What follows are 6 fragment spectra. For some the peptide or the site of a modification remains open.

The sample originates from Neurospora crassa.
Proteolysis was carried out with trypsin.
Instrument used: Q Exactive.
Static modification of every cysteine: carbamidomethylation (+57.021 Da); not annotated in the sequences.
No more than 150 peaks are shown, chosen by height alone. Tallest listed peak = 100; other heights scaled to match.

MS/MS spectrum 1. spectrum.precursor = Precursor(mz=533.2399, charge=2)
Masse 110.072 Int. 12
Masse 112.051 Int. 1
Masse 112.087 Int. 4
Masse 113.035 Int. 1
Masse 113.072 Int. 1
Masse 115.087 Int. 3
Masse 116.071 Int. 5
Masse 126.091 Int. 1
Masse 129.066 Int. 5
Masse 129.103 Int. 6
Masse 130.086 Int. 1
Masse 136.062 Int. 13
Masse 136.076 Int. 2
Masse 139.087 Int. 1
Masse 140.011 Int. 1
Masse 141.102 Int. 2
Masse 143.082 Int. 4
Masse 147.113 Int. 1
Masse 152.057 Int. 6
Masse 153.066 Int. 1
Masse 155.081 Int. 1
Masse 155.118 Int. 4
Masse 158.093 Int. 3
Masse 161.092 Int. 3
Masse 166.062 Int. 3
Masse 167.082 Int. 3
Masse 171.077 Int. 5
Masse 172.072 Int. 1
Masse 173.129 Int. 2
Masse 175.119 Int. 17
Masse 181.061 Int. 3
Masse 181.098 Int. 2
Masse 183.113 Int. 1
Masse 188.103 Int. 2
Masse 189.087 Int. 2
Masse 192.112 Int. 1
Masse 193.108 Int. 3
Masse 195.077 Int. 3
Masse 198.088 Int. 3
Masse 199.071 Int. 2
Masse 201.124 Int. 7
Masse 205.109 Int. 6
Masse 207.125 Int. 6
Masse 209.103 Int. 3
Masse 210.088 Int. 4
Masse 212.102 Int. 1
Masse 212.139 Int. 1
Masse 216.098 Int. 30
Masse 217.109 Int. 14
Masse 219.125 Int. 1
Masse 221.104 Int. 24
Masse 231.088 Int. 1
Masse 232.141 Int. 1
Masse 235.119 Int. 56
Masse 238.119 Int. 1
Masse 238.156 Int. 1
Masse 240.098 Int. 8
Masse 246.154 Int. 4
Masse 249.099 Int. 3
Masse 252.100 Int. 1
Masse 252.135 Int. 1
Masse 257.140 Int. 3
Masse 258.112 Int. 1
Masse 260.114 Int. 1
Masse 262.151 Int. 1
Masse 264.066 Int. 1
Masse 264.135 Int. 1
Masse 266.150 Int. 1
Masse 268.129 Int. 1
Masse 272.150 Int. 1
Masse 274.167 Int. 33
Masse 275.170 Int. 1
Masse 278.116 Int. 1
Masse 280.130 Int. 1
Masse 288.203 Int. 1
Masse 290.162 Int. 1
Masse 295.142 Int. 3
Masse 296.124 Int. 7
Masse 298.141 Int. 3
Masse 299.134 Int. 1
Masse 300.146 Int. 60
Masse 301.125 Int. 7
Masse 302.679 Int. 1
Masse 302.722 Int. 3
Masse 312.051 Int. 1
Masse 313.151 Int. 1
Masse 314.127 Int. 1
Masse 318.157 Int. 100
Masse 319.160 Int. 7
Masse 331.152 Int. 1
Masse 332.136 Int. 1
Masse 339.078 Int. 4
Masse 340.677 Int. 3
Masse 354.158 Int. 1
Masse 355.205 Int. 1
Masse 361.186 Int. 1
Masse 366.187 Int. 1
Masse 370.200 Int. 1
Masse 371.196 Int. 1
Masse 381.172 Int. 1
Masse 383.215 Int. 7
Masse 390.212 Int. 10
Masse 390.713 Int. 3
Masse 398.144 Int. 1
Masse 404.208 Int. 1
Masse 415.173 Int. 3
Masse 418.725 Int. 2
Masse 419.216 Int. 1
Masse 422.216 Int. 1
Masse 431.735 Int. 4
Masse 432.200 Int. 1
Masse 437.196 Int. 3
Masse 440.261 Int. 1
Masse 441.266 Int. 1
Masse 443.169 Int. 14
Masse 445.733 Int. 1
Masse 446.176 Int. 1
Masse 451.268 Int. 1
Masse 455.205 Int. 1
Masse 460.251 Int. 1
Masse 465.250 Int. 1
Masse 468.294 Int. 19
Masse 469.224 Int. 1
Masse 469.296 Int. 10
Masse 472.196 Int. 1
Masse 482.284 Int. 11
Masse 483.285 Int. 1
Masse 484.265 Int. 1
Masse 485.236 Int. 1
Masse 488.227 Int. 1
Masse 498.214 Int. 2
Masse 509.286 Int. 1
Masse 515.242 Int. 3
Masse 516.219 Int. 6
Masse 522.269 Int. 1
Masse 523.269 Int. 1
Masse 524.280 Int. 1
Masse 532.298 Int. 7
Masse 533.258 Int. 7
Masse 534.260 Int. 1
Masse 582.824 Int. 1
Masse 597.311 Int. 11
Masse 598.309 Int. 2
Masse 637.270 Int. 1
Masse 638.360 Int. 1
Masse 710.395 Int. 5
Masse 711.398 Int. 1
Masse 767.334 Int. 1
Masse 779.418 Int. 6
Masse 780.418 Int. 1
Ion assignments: 175.119 y1+ +R, 246.154 y2+ +A, 383.215 y3+ +H, 482.284 y4+ +V, 597.311 y5+ +D, 710.395 y6+ +L, 189.087 b2+ +ST, 158.093 y1-NH3+, 366.187 y3-NH3+, 779.418 y7-H3PO4+, 390.212 y7-H3PO4++, 171.077 b2-H2O+, 258.112 b3-H3PO4+, 371.196 b4-H3PO4+, 161.092 a2+, 110.072 immonium H, 112.087 immonium R-NH3, 390.713 y7-H3PO4++ M+1, 483.285 y4+ M+1, 598.309 y5+ M+1, 711.398 y6+ M+1, 780.418 y7-H3PO4+ M+1
Best match: STS(+79.97)LDVHAR (0.85); none of these (0.15)
Cleavages seen: 7 of 8
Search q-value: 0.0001

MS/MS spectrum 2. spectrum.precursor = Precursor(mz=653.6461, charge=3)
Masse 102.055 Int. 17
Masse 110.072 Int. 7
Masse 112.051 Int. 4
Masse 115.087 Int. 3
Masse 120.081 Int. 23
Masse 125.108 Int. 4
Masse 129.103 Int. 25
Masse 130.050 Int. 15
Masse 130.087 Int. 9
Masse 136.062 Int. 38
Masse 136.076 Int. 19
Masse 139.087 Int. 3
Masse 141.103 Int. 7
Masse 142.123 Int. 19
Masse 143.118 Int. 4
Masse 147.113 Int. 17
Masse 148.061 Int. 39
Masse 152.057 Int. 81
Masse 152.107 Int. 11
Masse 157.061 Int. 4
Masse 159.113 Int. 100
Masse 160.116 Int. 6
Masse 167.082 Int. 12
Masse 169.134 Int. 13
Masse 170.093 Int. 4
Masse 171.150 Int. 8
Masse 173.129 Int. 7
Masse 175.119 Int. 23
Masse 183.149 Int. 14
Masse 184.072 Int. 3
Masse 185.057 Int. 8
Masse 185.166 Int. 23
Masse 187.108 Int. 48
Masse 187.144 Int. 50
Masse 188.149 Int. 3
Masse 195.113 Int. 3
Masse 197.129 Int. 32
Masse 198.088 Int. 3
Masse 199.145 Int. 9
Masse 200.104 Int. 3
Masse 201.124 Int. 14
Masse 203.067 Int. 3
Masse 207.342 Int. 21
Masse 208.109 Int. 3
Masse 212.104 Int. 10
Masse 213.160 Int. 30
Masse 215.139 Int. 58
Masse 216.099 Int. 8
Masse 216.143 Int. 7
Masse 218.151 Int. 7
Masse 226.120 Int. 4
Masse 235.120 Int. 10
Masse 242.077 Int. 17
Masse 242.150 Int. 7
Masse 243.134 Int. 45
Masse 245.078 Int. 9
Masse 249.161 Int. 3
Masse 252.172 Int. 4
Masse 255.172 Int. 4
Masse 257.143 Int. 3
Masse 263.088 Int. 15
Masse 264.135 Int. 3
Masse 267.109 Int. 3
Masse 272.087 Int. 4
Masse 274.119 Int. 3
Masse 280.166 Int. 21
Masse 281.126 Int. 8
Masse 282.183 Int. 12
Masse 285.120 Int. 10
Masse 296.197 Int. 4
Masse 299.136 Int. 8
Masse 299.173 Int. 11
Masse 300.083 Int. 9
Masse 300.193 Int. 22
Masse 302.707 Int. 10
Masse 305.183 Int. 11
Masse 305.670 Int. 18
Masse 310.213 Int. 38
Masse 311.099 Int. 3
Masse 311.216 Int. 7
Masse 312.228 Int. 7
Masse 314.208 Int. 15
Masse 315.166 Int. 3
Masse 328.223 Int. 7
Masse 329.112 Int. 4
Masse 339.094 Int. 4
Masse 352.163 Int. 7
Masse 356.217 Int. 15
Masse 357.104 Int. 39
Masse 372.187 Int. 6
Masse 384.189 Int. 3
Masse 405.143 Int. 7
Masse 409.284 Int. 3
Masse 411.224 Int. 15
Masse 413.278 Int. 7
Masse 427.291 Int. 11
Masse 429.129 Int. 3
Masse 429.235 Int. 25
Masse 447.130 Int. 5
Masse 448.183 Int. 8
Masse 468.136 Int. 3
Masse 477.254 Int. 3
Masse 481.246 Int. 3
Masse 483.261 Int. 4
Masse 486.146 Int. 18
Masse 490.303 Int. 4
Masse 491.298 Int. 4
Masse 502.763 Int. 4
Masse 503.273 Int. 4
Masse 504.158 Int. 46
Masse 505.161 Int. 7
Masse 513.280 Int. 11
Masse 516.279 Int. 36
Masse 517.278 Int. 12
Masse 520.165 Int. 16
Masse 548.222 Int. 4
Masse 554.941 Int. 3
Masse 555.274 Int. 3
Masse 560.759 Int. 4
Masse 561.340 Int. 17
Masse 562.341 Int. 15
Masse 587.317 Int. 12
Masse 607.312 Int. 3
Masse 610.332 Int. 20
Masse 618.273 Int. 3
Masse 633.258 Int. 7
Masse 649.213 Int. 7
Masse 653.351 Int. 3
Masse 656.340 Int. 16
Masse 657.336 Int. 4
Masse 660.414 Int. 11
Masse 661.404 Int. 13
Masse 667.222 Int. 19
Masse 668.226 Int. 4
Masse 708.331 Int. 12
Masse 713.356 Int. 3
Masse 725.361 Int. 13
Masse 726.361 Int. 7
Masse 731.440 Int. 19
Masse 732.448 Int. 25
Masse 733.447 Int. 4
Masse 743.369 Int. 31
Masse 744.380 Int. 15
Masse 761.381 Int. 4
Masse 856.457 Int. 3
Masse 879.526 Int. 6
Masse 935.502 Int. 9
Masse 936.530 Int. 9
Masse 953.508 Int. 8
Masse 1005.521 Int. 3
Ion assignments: 147.113 y1+ +K, 218.151 y2+ +A, 305.183 y3+ +S, 516.279 y5+ +PN, 587.317 y6+ +A, 215.139 b2+ +LT, 328.223 b3+ +L, 427.291 b4+ +V, 129.103 y1-H2O+, 130.087 y1-NH3+, 201.124 y2-NH3+, 656.340 y7-H3PO4+, 743.369 y8-H3PO4+, 372.187 y8-H3PO4++, 856.457 y9-H3PO4+, 953.508 y10-H3PO4+, 477.254 y10-H3PO4++, 560.759 y11-H3PO4++, 197.129 b2-H2O+, 310.213 b3-H2O+, 409.284 b4-H2O+, 187.144 a2+, 281.126 internal PNS-H2O, 282.183 internal VVT-H2O, 296.197 internal TLV-H2O, 299.136 internal PNS, 300.193 internal VVT, 312.228 internal LVV, 314.208 internal TLV, 315.166 internal VTN, 413.278 internal TLVV, 188.149 a2+ M+1, 216.143 b2+ M+1, 311.216 b3-H2O+ M+1, 517.278 y5+ M+1
Best match: LTLVVTNS(+79.97)PLSS(+79.97)APNSAK (0.80); LTLVVTNS(+79.97)PLS(+79.97)SAPNSAK (0.10)

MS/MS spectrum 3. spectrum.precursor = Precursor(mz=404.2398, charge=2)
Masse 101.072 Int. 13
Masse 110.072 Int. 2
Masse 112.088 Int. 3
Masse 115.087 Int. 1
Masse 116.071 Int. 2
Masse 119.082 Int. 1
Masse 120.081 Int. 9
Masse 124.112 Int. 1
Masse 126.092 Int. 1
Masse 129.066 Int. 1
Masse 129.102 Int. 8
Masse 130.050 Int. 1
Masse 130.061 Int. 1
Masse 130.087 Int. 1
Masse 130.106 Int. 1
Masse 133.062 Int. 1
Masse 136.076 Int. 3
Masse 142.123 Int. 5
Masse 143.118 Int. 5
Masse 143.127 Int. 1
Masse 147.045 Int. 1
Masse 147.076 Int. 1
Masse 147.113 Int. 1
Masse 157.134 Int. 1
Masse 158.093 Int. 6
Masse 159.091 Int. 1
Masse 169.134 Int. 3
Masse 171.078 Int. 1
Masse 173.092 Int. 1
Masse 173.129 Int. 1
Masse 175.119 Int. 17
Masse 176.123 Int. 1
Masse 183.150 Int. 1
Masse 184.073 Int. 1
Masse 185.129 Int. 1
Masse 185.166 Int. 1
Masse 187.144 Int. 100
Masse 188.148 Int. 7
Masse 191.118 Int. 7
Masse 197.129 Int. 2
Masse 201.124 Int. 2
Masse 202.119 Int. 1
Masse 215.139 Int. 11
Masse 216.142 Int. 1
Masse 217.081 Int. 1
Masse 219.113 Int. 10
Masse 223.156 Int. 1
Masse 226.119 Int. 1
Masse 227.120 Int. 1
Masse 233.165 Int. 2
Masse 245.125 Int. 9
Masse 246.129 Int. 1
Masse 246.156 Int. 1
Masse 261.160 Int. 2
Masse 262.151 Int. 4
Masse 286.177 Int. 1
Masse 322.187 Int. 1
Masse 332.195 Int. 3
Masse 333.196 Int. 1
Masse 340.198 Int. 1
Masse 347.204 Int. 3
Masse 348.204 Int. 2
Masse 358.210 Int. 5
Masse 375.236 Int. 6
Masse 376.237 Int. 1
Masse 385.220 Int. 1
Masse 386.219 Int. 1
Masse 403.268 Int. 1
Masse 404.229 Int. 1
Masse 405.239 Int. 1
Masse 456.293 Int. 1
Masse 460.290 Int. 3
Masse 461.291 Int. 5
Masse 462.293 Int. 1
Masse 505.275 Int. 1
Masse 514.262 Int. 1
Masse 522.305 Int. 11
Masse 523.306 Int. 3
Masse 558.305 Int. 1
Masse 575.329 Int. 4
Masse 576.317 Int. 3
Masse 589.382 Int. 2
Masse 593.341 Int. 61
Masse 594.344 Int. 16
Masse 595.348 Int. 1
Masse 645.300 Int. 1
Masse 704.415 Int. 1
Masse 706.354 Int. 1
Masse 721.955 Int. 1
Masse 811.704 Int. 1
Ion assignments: 175.119 y1+ +R, 262.151 y2+ +S, 375.236 y3+ +L, 522.305 y4+ +F, 593.341 y5+ +A, 215.139 b2+ +TI, 286.177 b3+ +A, 158.093 y1-NH3+, 245.125 y2-NH3+, 358.210 y3-NH3+, 505.275 y4-NH3+, 575.329 y5-H2O+, 576.317 y5-NH3+, 197.129 b2-H2O+, 187.144 a2+, 157.134 internal IA-CO, 173.129 internal LS-CO, 185.129 internal IA, 191.118 internal AF-CO, 201.124 internal LS, 219.113 internal AF, 233.165 internal FL-CO, 261.160 internal FL, 332.195 internal IAF, 112.088 immonium R-NH3, 120.081 immonium F, 176.123 y1+ M+1, 188.148 a2+ M+1, 216.142 b2+ M+1, 246.129 y2-NH3+ M+1, 333.196 internal IAF M+1, 376.237 y3+ M+1, 523.306 y4+ M+1, 594.344 y5+ M+1, 595.348 y5+ M+2
Best match: TIAFLSR (0.98)
Cleavages seen: 5 of 6
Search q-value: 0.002

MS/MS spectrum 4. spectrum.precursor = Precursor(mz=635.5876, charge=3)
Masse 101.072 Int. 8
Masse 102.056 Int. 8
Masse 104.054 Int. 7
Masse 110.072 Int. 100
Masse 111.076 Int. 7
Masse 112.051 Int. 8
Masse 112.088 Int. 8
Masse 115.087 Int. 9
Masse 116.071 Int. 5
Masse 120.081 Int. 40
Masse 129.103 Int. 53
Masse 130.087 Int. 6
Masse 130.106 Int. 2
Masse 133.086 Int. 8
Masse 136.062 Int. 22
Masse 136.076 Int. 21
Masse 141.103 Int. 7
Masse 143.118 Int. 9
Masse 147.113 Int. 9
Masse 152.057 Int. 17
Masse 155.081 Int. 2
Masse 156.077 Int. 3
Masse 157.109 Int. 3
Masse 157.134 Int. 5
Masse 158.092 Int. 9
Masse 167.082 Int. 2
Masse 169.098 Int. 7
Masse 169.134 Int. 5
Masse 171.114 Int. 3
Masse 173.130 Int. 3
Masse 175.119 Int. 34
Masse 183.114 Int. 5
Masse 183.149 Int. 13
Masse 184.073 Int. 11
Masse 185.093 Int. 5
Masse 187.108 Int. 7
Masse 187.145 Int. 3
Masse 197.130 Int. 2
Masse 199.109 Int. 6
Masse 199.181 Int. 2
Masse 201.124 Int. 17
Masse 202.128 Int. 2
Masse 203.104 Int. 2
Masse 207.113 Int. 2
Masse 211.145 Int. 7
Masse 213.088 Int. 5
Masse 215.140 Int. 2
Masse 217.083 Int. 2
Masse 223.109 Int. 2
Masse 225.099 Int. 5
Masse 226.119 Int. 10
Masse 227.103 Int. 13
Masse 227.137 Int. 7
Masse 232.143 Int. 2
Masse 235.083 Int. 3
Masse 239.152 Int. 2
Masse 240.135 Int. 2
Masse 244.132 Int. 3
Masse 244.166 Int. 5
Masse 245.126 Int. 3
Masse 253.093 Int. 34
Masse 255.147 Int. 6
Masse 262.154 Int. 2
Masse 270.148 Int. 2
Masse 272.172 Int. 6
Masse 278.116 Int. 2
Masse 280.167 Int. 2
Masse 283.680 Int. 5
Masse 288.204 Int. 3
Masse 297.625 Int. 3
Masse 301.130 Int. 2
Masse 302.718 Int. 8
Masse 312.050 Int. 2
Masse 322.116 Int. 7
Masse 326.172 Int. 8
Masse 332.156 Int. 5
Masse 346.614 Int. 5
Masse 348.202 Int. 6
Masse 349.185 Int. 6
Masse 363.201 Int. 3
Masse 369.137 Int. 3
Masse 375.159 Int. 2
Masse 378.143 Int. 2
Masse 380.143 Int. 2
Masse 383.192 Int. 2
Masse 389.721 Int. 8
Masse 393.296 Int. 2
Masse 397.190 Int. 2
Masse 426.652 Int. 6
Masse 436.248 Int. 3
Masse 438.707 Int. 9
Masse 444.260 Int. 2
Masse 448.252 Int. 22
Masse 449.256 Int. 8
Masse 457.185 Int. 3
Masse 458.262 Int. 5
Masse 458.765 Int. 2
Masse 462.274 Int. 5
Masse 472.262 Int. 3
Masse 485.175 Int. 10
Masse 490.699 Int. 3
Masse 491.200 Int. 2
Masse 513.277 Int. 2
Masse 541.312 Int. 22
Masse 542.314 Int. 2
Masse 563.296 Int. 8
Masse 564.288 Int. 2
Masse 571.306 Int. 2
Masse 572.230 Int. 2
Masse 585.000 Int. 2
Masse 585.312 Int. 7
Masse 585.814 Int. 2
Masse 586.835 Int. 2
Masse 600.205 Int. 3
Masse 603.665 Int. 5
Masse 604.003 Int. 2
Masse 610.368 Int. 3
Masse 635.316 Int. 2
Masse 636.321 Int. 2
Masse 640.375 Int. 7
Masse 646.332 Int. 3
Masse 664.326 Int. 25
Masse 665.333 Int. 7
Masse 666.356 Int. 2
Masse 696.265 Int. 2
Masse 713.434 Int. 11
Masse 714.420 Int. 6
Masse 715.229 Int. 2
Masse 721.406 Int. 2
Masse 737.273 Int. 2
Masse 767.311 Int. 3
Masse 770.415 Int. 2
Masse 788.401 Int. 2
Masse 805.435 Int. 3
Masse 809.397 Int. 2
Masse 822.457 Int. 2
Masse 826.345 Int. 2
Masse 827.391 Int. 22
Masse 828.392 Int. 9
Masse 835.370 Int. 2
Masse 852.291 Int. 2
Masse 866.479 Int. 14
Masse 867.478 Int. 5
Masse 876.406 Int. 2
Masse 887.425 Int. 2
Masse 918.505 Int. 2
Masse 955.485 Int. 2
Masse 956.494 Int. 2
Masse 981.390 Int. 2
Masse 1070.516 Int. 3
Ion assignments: 175.119 y1+ +R, 262.154 y2+ +S, 349.185 y3+ +S, 448.252 y4+ +V, 664.326 y6+ +TD, 827.391 y7+ +Y, 955.485 y8+ +K, 1070.516 y9+ +D, 253.093 b2+ +HD, 157.109 y1-H2O+, 158.092 y1-NH3+, 245.126 y2-NH3+, 332.156 y3-NH3+, 235.083 b2-H2O+, 322.116 b3-H3PO4+, 485.175 b4-H3PO4+, 369.137 b6-H3PO4++, 852.291 b7-H3PO4+, 426.652 b7-H3PO4++, 490.699 b8-H3PO4++, 572.230 b9-H3PO4++, 225.099 a2+, 380.143 internal YTD, 110.072 immonium H, 112.088 immonium R-NH3, 136.076 immonium Y, 111.076 immonium H M+1, 449.256 y4+ M+1, 491.200 b8-H3PO4++ M+1, 665.333 y6+ M+1, 828.392 y7+ M+1, 956.494 y8+ M+1
Best match: HDS(+79.97)YHDDKYTDVSSR (0.99)
Cleavages seen: 9 of 14
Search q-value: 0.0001

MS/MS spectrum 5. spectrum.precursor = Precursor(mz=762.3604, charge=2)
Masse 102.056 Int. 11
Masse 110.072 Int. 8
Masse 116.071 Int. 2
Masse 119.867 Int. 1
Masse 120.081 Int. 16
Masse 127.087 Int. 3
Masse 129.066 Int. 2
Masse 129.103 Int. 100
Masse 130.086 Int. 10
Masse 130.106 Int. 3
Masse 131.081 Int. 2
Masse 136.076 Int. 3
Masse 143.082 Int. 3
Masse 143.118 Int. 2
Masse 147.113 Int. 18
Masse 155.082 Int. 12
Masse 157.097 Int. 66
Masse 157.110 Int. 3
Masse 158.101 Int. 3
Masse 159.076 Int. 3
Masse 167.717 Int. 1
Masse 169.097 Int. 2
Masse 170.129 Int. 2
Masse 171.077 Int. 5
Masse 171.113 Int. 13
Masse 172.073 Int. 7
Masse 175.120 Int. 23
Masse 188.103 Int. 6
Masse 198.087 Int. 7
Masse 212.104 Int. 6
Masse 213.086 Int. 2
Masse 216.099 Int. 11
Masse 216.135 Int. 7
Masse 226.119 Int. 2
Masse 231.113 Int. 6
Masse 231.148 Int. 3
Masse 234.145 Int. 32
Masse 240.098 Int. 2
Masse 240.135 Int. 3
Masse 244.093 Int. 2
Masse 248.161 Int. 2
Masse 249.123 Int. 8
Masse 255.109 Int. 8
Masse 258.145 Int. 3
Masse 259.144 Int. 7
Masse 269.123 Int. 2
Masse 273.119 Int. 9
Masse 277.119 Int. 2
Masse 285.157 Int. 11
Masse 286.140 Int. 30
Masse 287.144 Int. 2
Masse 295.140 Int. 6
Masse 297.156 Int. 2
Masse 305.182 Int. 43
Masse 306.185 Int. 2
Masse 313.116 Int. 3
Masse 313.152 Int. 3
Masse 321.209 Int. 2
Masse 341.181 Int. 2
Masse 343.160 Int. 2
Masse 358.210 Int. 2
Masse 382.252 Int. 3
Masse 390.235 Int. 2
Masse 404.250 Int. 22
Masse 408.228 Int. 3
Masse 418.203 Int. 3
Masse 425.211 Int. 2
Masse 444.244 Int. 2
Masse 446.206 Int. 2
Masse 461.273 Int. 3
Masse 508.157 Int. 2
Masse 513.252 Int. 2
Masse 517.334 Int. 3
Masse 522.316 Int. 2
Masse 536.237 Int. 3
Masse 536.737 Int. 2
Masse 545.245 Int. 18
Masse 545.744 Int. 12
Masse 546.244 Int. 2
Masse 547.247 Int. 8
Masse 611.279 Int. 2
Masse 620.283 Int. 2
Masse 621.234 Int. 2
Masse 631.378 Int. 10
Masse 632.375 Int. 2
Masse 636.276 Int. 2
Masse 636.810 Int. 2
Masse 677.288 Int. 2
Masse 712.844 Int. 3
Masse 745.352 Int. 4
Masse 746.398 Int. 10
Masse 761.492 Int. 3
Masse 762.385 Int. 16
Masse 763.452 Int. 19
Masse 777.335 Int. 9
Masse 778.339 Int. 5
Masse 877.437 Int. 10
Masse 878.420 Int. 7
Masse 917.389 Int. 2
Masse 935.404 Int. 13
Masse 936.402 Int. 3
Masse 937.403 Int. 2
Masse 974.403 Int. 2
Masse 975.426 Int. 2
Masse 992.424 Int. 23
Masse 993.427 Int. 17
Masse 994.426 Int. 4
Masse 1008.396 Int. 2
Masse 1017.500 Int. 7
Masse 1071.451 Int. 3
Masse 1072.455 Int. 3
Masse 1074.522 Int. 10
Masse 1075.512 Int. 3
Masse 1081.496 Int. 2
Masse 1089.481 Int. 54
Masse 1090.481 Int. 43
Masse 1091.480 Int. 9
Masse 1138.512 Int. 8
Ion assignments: 147.113 y1+ +K, 234.145 y2+ +S, 305.182 y3+ +A, 404.250 y4+ +V, 517.334 y5+ +I, 631.378 y6+ +N, 746.398 y7+ +D, 877.437 y8+ +M, 1081.496 y10+ +GM(+15.99), 1138.512 y11+ +G, 620.283 y12++ +T, 171.113 b2+ +IG, 285.157 b3+ +N, 129.103 y1-H2O+, 130.086 y1-NH3+, 216.135 y2-H2O+, 1017.500 y10-CH4SO+, 1074.522 y11-CH4SO+, 611.279 y12-H2O++, 425.211 b5-H2O+, 143.118 a2+, 198.087 internal TGG-H2O, 216.099 internal TGG, 240.135 internal VAS-H2O, 255.109 internal GNT-H2O, 258.145 internal VAS, 273.119 internal GNT, 343.160 internal DNI, 130.106 y1-H2O+ M+1, 306.185 y3+ M+1
Best match: IGNTGGM(+15.99)MDNIVASK (0.95)
Cleavages seen: 12 of 14
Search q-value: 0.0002

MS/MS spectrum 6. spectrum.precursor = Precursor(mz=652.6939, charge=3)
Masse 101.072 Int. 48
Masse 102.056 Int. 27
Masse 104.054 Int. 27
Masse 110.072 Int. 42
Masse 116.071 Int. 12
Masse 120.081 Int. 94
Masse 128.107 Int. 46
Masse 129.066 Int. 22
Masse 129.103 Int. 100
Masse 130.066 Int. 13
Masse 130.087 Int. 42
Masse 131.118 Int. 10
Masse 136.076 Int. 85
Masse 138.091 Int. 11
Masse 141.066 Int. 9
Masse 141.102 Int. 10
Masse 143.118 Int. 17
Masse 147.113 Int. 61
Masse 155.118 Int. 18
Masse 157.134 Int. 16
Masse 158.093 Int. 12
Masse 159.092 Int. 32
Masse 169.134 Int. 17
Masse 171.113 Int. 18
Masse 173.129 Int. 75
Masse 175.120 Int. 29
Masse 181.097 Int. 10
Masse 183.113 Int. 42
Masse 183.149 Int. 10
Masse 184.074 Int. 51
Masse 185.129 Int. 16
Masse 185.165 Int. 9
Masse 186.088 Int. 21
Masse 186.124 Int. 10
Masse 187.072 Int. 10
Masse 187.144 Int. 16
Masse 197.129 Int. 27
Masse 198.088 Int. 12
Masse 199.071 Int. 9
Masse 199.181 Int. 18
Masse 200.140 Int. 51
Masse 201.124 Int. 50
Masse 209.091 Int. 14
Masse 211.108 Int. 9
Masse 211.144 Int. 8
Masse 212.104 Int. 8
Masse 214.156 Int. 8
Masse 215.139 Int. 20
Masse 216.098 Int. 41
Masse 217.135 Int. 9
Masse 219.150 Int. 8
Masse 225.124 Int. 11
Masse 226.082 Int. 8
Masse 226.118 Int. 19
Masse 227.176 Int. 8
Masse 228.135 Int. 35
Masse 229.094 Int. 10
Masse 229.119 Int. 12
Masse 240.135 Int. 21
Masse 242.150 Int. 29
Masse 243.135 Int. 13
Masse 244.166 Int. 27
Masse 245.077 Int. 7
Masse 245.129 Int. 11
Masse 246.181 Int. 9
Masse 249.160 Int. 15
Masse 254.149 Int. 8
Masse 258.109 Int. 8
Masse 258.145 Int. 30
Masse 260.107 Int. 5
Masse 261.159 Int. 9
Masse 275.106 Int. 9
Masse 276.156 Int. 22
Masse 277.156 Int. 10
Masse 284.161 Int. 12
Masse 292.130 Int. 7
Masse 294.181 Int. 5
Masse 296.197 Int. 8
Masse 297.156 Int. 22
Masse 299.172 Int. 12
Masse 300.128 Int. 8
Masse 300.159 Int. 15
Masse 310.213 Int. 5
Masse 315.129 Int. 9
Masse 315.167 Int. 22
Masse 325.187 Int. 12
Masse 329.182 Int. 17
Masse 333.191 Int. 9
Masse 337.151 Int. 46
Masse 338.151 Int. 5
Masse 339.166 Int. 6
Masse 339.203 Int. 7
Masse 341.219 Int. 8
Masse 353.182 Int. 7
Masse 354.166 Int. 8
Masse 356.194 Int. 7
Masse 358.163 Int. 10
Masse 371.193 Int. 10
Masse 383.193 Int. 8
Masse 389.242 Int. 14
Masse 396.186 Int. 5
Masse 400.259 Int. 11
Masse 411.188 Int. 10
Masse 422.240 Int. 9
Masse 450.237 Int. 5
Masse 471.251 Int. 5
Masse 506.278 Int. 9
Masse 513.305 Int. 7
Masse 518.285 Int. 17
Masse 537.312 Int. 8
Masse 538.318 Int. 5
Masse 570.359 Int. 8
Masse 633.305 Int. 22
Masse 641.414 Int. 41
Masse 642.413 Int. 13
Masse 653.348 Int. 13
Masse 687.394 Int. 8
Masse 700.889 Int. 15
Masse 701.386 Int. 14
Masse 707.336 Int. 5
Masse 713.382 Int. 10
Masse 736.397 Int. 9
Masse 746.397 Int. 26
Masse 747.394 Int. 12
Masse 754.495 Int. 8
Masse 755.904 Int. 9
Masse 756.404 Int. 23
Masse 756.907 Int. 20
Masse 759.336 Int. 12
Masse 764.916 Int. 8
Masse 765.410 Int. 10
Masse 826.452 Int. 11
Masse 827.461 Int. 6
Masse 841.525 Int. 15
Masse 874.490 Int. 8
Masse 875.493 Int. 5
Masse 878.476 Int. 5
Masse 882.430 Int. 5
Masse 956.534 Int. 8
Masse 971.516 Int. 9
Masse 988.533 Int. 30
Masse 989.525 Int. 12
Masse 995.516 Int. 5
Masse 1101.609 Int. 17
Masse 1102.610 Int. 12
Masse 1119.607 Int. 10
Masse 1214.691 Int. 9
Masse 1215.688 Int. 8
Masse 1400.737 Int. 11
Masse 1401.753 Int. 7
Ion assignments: 147.113 y1+ +K, 276.156 y2+ +E, 389.242 y3+ +L, 518.285 y4+ +E, 633.305 y5+ +D, 746.397 y6+ +L, 874.490 y7+ +K, 988.533 y8+ +N, 1101.609 y9+ +L, 1214.691 y10+ +L, 700.889 y12++ +GE, 764.916 y13++ +Q, 878.476 y15++ +NL, 201.124 b2+ +VT, 315.167 b3+ +N, 129.103 y1-H2O+, 130.087 y1-NH3+, 258.145 y2-H2O+, 130.066 y2-NH3++, 971.516 y8-NH3+, 755.904 y13-H2O++, 756.404 y13-NH3++, 183.113 b2-H2O+, 297.156 b3-H2O+, 173.129 a2+, 299.172 internal LQG, 315.129 internal QGE, 329.182 internal TNL, 341.219 internal LLN, 356.194 internal NLQ, 358.163 internal LDE, 101.072 immonium Q, 102.056 immonium E, 701.386 y12++ M+1, 747.394 y6+ M+1, 756.907 y13-NH3++ M+1, 875.493 y7+ M+1, 1102.610 y9+ M+1, 1215.688 y10+ M+1
Best match: VTNLQGELLNKLDELEK (0.99)
Cleavages seen: 14 of 16
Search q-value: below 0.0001